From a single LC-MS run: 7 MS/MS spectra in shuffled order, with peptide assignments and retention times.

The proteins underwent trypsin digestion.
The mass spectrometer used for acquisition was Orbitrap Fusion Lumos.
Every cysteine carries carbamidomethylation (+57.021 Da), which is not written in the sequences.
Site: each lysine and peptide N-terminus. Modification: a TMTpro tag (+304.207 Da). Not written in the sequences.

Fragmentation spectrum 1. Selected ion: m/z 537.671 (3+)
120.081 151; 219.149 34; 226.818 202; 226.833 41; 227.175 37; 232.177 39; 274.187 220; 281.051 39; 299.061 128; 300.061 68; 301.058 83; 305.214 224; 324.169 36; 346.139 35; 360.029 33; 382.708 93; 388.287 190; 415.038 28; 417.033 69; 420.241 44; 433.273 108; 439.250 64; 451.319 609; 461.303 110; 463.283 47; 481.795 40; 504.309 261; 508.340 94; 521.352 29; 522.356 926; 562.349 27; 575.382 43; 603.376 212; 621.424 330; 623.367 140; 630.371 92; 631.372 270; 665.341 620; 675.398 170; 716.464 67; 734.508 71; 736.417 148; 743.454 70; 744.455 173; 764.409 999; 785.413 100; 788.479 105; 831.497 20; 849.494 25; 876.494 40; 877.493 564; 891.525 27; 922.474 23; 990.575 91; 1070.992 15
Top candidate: DTSGVLLVAK
Match confidence: 99%
Fragment annotation:
120.081 151 <?>; 219.149 34 <?>; 226.818 202 <?>; 226.833 41 <?>; 227.175 37 <int(LL)>; 232.177 39 <?>; 274.187 220 <?>; 281.051 39 <?>; 299.061 128 <?>; 300.061 68 <?>; 301.058 83 <?>; 305.214 224 <whole tag>; 324.169 36 <?>; 346.139 35 <?>; 360.029 33 <?>; 382.708 93 <?>; 388.287 190 <?>; 415.038 28 <?>; 417.033 69 <?>; 420.241 44 <b1>; 433.273 108 <?>; 439.250 64 <?>; 451.319 609 <y1>; 461.303 110 <?>; 463.283 47 <?>; 481.795 40 <?>; 504.309 261 <?>; 508.340 94 <?>; 521.352 29 <?>; 522.356 926 <y2>; 562.349 27 <?>; 575.382 43 <?>; 603.376 212 <?>; 621.424 330 <y3>; 623.367 140 <?>; 630.371 92 <?>; 631.372 270 <?>; 665.341 620 <b4>; 675.398 170 <?>; 716.464 67 <?>; 734.508 71 <y4>; 736.417 148 <a5>; 743.454 70 <?>; 744.455 173 <?>; 764.409 999 <b5>; 785.413 100 <?>; 788.479 105 <?>; 831.497 20 <?>; 849.494 25 <a6>; 876.494 40 <?>; 877.493 564 <b6>; 891.525 27 <?>; 922.474 23 <?>; 990.575 91 <b7>; 1070.992 15 <?>
tR = 68.8 min

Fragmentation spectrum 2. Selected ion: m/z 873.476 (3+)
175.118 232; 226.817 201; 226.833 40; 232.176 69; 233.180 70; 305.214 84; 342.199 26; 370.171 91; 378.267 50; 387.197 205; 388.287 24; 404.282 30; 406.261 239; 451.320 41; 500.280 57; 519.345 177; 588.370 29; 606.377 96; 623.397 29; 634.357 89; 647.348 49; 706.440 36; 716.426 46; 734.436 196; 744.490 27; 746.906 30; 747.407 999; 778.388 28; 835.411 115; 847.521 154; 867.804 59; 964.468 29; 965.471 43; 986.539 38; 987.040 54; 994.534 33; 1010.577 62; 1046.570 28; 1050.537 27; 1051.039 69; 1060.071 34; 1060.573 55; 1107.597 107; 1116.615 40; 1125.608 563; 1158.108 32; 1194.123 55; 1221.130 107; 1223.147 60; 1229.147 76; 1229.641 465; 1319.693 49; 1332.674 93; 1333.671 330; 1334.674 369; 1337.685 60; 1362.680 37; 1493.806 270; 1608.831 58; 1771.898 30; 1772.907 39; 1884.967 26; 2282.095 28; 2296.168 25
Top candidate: TISQLYDPEKGMFLPDR
Match confidence: 99%
Fragment annotation:
175.118 232 <y1>; 226.817 201 <?>; 226.833 40 <?>; 232.176 69 <?>; 233.180 70 <?>; 305.214 84 <whole tag>; 342.199 26 <?>; 370.171 91 <y3-NH3>; 378.267 50 <a1>; 387.197 205 <y3>; 388.287 24 <?>; 404.282 30 <?>; 406.261 239 <b1>; 451.320 41 <?>; 500.280 57 <y4>; 519.345 177 <b2>; 588.370 29 <b3-H2O>; 606.377 96 <b3>; 623.397 29 <?>; 634.357 89 <y8²⁺>; 647.348 49 <y5>; 706.440 36 <a4>; 716.426 46 <b4-H2O>; 734.436 196 <b4>; 744.490 27 <?>; 746.906 30 <?>; 747.407 999 <y10²⁺>; 778.388 28 <y6>; 835.411 115 <y7>; 847.521 154 <b5>; 867.804 59 <precursor-NH3³⁺>; 964.468 29 <?>; 965.471 43 <?>; 986.539 38 <b12²⁺>; 987.040 54 <b12²⁺ 13C>; 994.534 33 <int(PEKGMF)>; 1010.577 62 <b6>; 1046.570 28 <?>; 1050.537 27 <y15²⁺>; 1051.039 69 <?>; 1060.071 34 <b13²⁺>; 1060.573 55 <b13²⁺ 13C>; 1107.597 107 <b7-H2O>; 1116.615 40 <b14²⁺>; 1125.608 563 <b7>; 1158.108 32 <?>; 1194.123 55 <?>; 1221.130 107 <?>; 1223.147 60 <?>; 1229.147 76 <?>; 1229.641 465 <?>; 1319.693 49 <?>; 1332.674 93 <?>; 1333.671 330 <?>; 1334.674 369 <b9-NH3>; 1337.685 60 <?>; 1362.680 37 <?>; 1493.806 270 <y10>; 1608.831 58 <y11>; 1771.898 30 <y12>; 1772.907 39 <y12 13C>; 1884.967 26 <y13>; 2282.095 28 <?>; 2296.168 25 <?>
tR = 79.7 min

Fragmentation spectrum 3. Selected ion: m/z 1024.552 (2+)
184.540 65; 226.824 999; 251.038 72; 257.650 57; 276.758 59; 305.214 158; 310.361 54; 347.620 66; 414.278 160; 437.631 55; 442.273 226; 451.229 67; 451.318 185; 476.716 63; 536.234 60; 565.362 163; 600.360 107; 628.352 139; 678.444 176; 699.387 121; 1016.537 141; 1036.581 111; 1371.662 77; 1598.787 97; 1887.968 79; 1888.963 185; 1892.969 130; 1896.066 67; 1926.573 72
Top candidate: HWAANQGWDLNK
Match confidence: 99%
Fragment annotation:
184.540 65 <?>; 226.824 999 <?>; 251.038 72 <?>; 257.650 57 <?>; 276.758 59 <?>; 305.214 158 <whole tag>; 310.361 54 <?>; 347.620 66 <?>; 414.278 160 <a1>; 437.631 55 <?>; 442.273 226 <b1>; 451.229 67 <?>; 451.318 185 <y1>; 476.716 63 <?>; 536.234 60 <?>; 565.362 163 <y2>; 600.360 107 <a2>; 628.352 139 <b2>; 678.444 176 <y3>; 699.387 121 <b3>; 1016.537 141 <?>; 1036.581 111 <y6>; 1371.662 77 <?>; 1598.787 97 <?>; 1887.968 79 <?>; 1888.963 185 <?>; 1892.969 130 <?>; 1896.066 67 <?>; 1926.573 72 <?>
tR = 62.5 min

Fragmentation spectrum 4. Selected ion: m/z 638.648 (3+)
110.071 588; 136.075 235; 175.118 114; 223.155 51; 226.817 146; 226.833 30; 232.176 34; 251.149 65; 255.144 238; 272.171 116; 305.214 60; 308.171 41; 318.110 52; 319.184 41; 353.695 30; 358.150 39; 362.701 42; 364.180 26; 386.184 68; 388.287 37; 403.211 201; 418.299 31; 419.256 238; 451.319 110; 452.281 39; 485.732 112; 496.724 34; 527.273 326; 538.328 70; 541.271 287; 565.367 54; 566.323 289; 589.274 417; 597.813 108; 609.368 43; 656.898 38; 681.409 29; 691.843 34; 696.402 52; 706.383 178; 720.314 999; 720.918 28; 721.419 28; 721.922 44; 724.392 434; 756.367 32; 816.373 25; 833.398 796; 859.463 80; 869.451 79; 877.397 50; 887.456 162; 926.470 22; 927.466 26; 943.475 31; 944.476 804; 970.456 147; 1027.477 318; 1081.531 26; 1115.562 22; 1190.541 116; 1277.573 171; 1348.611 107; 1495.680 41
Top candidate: NFASYGHLMGEMPR
Match confidence: 99%
Fragment annotation:
110.071 588 <Imm-H>; 136.075 235 <Imm-Y>; 175.118 114 <y1>; 223.155 51 <int(HL-CO)>; 226.817 146 <?>; 226.833 30 <?>; 232.176 34 <?>; 251.149 65 <int(HL)>; 255.144 238 <y2-NH3>; 272.171 116 <y2>; 305.214 60 <whole tag>; 308.171 41 <int(GHL)>; 318.110 52 <int(MGE)>; 319.184 41 <?>; 353.695 30 <?>; 358.150 39 <int(YGH)>; 362.701 42 <?>; 364.180 26 <?>; 386.184 68 <y3-NH3>; 388.287 37 <?>; 403.211 201 <y3>; 418.299 31 <?>; 419.256 238 <b1>; 451.319 110 <?>; 452.281 39 <?>; 485.732 112 <y8²⁺>; 496.724 34 <?>; 527.273 326 <?>; 538.328 70 <a2>; 541.271 287 <b7²⁺>; 565.367 54 <?>; 566.323 289 <b2>; 589.274 417 <y5>; 597.813 108 <b8²⁺>; 609.368 43 <a3>; 656.898 38 <?>; 681.409 29 <?>; 691.843 34 <b10²⁺>; 696.402 52 <a4>; 706.383 178 <b4-H2O>; 720.314 999 <y6>; 720.918 28 <?>; 721.419 28 <?>; 721.922 44 <?>; 724.392 434 <b4>; 756.367 32 <b11²⁺>; 816.373 25 <y7-NH3>; 833.398 796 <y7>; 859.463 80 <a5>; 869.451 79 <b5-H2O>; 877.397 50 <?>; 887.456 162 <b5>; 926.470 22 <b6-H2O>; 927.466 26 <b6-H2O 13C>; 943.475 31 <?>; 944.476 804 <b6>; 970.456 147 <y8>; 1027.477 318 <y9>; 1081.531 26 <b7>; 1115.562 22 <?>; 1190.541 116 <y10>; 1277.573 171 <y11>; 1348.611 107 <y12>; 1495.680 41 <y13>
tR = 68.2 min

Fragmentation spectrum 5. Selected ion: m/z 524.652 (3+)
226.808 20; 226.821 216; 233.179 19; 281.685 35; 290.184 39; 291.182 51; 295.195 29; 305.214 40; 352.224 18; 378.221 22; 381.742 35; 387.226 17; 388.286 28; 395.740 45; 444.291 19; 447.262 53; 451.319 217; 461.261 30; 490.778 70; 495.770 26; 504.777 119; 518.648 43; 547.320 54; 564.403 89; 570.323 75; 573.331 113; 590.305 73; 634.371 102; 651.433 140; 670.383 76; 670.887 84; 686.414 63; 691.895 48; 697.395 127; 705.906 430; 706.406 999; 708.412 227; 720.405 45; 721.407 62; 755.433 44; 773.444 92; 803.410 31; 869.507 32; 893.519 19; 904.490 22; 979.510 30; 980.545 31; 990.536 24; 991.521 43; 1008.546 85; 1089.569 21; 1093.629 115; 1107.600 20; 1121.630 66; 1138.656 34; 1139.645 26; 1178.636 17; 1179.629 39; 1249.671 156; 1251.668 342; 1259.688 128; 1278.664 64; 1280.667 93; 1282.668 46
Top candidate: REISMSIK
Match confidence: 99%
Fragment annotation:
226.808 20 <?>; 226.821 216 <?>; 233.179 19 <?>; 281.685 35 <?>; 290.184 39 <?>; 291.182 51 <?>; 295.195 29 <?>; 305.214 40 <whole tag>; 352.224 18 <b3²⁺>; 378.221 22 <?>; 381.742 35 <?>; 387.226 17 <b4-NH3²⁺>; 388.286 28 <?>; 395.740 45 <b4²⁺>; 444.291 19 <?>; 447.262 53 <?>; 451.319 217 <y1>; 461.261 30 <b5²⁺>; 490.778 70 <?>; 495.770 26 <b6-H2O²⁺>; 504.777 119 <b6²⁺>; 518.648 43 <precursor-H2O³⁺>; 547.320 54 <y7-H2O²⁺>; 564.403 89 <y2>; 570.323 75 <?>; 573.331 113 <b2-NH3>; 590.305 73 <?>; 634.371 102 <?>; 651.433 140 <y3>; 670.383 76 <?>; 670.887 84 <?>; 686.414 63 <b3-NH3>; 691.895 48 <?>; 697.395 127 <?>; 705.906 430 <?>; 706.406 999 <?>; 708.412 227 <?>; 720.405 45 <?>; 721.407 62 <?>; 755.433 44 <?>; 773.444 92 <b4-NH3>; 803.410 31 <?>; 869.507 32 <y5>; 893.519 19 <?>; 904.490 22 <b5-NH3>; 979.510 30 <?>; 980.545 31 <a6>; 990.536 24 <b6-H2O>; 991.521 43 <b6-NH3>; 1008.546 85 <b6>; 1089.569 21 <?>; 1093.629 115 <y7-H2O>; 1107.600 20 <?>; 1121.630 66 <b7>; 1138.656 34 <?>; 1139.645 26 <?>; 1178.636 17 <?>; 1179.629 39 <?>; 1249.671 156 <?>; 1251.668 342 <?>; 1259.688 128 <?>; 1278.664 64 <?>; 1280.667 93 <?>; 1282.668 46 <?>
tR = 54.4 min

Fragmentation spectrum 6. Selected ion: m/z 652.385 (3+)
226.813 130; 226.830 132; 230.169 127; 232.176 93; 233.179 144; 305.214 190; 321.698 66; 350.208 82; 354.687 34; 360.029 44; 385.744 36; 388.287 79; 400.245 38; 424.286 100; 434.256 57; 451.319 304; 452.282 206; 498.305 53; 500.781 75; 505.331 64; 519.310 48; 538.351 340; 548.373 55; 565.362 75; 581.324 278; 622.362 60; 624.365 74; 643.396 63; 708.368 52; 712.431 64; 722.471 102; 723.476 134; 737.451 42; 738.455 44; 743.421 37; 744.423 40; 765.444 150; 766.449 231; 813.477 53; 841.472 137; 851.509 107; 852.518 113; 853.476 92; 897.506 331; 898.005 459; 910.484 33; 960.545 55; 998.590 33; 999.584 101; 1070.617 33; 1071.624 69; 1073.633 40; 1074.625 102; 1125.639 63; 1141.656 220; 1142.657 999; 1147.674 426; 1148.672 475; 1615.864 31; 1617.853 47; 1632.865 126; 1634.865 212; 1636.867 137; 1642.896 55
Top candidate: EKEFTFNK
Match confidence: 99%
Fragment annotation:
226.813 130 <?>; 226.830 132 <?>; 230.169 127 <?>; 232.176 93 <?>; 233.179 144 <?>; 305.214 190 <whole tag>; 321.698 66 <?>; 350.208 82 <?>; 354.687 34 <?>; 360.029 44 <?>; 385.744 36 <?>; 388.287 79 <?>; 400.245 38 <?>; 424.286 100 <?>; 434.256 57 <b1>; 451.319 304 <y1>; 452.282 206 <?>; 498.305 53 <b3²⁺>; 500.781 75 <?>; 505.331 64 <?>; 519.310 48 <?>; 538.351 340 <?>; 548.373 55 <?>; 565.362 75 <y2>; 581.324 278 <?>; 622.362 60 <b5²⁺>; 624.365 74 <?>; 643.396 63 <?>; 708.368 52 <?>; 712.431 64 <y3>; 722.471 102 <?>; 723.476 134 <?>; 737.451 42 <?>; 738.455 44 <?>; 743.421 37 <?>; 744.423 40 <?>; 765.444 150 <?>; 766.449 231 <?>; 813.477 53 <y4>; 841.472 137 <?>; 851.509 107 <?>; 852.518 113 <?>; 853.476 92 <?>; 897.506 331 <?>; 898.005 459 <?>; 910.484 33 <?>; 960.545 55 <y5>; 998.590 33 <?>; 999.584 101 <?>; 1070.617 33 <?>; 1071.624 69 <?>; 1073.633 40 <?>; 1074.625 102 <?>; 1125.639 63 <b4-NH3>; 1141.656 220 <?>; 1142.657 999 <?>; 1147.674 426 <?>; 1148.672 475 <?>; 1615.864 31 <?>; 1617.853 47 <?>; 1632.865 126 <?>; 1634.865 212 <?>; 1636.867 137 <?>; 1642.896 55 <?>
tR = 61.3 min

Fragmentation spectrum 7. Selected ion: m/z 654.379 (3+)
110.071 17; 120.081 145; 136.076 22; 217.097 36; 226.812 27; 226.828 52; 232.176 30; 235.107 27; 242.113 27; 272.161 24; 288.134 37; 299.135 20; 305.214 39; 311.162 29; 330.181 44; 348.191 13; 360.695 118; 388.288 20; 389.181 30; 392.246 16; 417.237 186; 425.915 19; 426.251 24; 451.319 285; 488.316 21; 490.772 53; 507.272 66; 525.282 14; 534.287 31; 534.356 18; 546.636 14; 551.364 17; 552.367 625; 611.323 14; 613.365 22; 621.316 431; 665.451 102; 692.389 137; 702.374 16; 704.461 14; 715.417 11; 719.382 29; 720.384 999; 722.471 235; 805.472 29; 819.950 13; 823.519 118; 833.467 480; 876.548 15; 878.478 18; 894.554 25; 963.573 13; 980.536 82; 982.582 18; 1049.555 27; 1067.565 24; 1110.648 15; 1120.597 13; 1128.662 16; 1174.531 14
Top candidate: SDNVIFSATGITK
Match confidence: 99%
Fragment annotation:
110.071 17 <?>; 120.081 145 <Imm-F>; 136.076 22 <?>; 217.097 36 <int(FS-H2O)>; 226.812 27 <?>; 226.828 52 <?>; 232.176 30 <?>; 235.107 27 <int(FS)>; 242.113 27 <?>; 272.161 24 <int(TGI)>; 288.134 37 <?>; 299.135 20 <?>; 305.214 39 <whole tag>; 311.162 29 <?>; 330.181 44 <int(IFS-H2O)>; 348.191 13 <int(IFS)>; 360.695 118 <?>; 388.288 20 <?>; 389.181 30 <?>; 392.246 16 <b1>; 417.237 186 <?>; 425.915 19 <?>; 426.251 24 <?>; 451.319 285 <y1>; 488.316 21 <?>; 490.772 53 <?>; 507.272 66 <b2>; 525.282 14 <?>; 534.287 31 <?>; 534.356 18 <y2-H2O>; 546.636 14 <?>; 551.364 17 <?>; 552.367 625 <y2>; 611.323 14 <?>; 613.365 22 <?>; 621.316 431 <b3>; 665.451 102 <y3>; 692.389 137 <a4>; 702.374 16 <b4-H2O>; 704.461 14 <y4-H2O>; 715.417 11 <?>; 719.382 29 <?>; 720.384 999 <b4>; 722.471 235 <y4>; 805.472 29 <a5>; 819.950 13 <?>; 823.519 118 <y5>; 833.467 480 <b5>; 876.548 15 <y6-H2O>; 878.478 18 <?>; 894.554 25 <y6>; 963.573 13 <y7-H2O>; 980.536 82 <b6>; 982.582 18 <?>; 1049.555 27 <b7-H2O>; 1067.565 24 <b7>; 1110.648 15 <y8-H2O>; 1120.597 13 <b8-H2O>; 1128.662 16 <y8>; 1174.531 14 <?>
tR = 75.1 min